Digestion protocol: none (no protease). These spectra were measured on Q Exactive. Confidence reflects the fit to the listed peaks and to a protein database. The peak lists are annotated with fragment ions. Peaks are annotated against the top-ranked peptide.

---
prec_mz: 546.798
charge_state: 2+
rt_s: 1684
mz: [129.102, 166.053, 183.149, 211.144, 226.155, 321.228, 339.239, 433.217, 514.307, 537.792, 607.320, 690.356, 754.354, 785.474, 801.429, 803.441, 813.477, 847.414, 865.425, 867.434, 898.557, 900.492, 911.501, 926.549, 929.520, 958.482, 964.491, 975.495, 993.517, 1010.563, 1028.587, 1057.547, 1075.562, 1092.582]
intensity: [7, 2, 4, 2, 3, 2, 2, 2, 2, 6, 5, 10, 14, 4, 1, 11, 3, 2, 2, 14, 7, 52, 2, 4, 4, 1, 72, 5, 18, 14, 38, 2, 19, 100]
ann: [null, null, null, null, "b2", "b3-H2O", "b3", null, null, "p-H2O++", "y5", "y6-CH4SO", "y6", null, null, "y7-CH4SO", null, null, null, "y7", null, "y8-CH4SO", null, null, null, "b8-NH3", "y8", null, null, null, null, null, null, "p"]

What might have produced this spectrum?
KPIM(ox)FRGEV
Confidence: very strong, 99%